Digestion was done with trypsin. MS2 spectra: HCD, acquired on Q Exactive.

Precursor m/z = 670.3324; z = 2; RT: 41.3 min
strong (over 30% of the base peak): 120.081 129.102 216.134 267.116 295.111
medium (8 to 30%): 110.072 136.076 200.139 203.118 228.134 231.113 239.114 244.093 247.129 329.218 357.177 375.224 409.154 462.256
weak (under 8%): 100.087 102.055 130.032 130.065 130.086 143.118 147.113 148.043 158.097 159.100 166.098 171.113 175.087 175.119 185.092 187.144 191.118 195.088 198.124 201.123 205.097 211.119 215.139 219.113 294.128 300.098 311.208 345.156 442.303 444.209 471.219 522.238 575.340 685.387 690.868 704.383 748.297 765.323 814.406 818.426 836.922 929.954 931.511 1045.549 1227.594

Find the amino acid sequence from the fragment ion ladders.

Precursor m/z 670.3324, charge 2+, neutral mass 1338.650 Da.

y-ion ladder, read starting at the C-terminus, from H2O plus a proton (19.018):
y2 247.129: +228.111 = a gap (could be D + L/I, or E + V, or M + P, in either order)
y3 375.224: +128.095 = K
y4 462.256: +87.032 = S
y5 575.340: +113.084 = L/I
y6 704.383: +129.043 = E
y7 818.426: +114.043 = N
y8 931.511: +113.085 = L/I
y9 1045.549: +114.038 = N
Spacing between the final y ion and MH+: 294.11 = a gap (could be F + M(+15.99), or M + Y, in either order)

b series, N-terminal residue first, counted from a proton (1.007):
b2 295.111: +294.104 = a gap (could be F + M(+15.99), or M + Y, in either order)
b3 409.154: +114.043 = N
b4 522.238: +113.084 = L/I
b6 765.323: +243.085 = a gap (could be D + Q, or E + N, or G + W, in either order)

Combined: <gap 294.104>NLNELSK<gap 228.111>. These steps give only the mass of each gap. I and L are not distinguished.

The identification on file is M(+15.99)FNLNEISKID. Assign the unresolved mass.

294.104: M(+15.99)F, 294.104 by calculation
228.111: ID, 228.111 by calculation
Peptide mass: 1338.649 Da (calculated).

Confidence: almost certain, 99%
Matched peaks:
267.116 a2
120.081 imm. F
295.111 b2
409.154 b3
462.256 y4
357.177 internal-LNE
375.224 y3
247.129 y2
329.218 internal-ISK
231.113 b2-CH4SO
345.156 b3-CH4SO
102.055 imm. E
522.238 b4
818.426 y7
765.323 b6
1045.549 y9
471.219 internal-NLNE
575.340 y5
311.208 internal-ISK-H2O
931.511 y8
748.297 b6-NH3
704.383 y6
442.303 internal-ISKI
444.209 internal-NEIS
814.406 b7-CH4SO